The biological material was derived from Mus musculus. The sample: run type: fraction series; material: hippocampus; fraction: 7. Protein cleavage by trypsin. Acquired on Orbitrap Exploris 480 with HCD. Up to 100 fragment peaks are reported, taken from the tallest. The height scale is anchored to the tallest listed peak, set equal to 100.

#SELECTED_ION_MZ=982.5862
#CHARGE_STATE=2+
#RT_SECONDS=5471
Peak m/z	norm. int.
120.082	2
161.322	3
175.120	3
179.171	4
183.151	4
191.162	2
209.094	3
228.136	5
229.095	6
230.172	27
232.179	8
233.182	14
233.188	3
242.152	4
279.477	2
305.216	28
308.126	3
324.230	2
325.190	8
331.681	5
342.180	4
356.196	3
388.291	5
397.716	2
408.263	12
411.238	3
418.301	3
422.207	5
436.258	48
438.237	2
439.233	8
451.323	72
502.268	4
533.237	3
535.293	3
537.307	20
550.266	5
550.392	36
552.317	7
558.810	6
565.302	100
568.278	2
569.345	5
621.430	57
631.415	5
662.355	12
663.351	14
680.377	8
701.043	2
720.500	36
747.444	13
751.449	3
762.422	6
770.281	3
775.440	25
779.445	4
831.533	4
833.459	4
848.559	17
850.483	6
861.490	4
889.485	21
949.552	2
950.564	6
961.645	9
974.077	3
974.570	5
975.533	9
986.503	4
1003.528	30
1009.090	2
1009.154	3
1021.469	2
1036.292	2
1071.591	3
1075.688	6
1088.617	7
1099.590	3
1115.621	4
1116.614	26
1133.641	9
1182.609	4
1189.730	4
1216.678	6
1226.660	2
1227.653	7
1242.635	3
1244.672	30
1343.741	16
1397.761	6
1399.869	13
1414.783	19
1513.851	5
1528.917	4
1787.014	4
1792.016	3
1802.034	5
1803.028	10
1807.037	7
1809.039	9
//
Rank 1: [TMTpro]-MEPLNNLQVAVK[TMTpro]
Estimated confidence: very high
Calculated monoisotopic mass: 1963.1422 Da
Error: +8.0 ppm
Share of listed intensity explained: 75%
Interpreted peaks:
y1: 451.323
y2: 550.392
y3: 621.430
y4: 720.500
y5: 848.559
y6: 961.645
y7: 1075.688
y8: 1189.730
y10: 1399.869
y11: 1528.917
b1: 436.258
b2: 565.302
b3: 662.355
b4: 775.440
b5: 889.485
b6: 1003.528
b7: 1116.614
b8: 1244.672
b9: 1343.741
b10: 1414.783
b11: 1513.851
y5-NH3: 831.533
b6-NH3: 986.503
b7-NH3: 1099.590
b8-H2O: 1226.660
b8-NH3: 1227.653
b10-NH3: 1397.761
a1: 408.263
a2: 537.307
a4: 747.444
a5: 861.490
a6: 975.533
a7: 1088.617
a8: 1216.678
parent-NH3^2+: 974.077
internal LN: 228.136
internal NN: 229.095
internal LQ: 242.152
internal PLN: 325.190
internal LNN: 342.180
internal NLQ: 356.196
internal PLNN: 439.233
internal PLNNL: 552.317
internal PLNNLQ: 680.377
whole tag: 305.216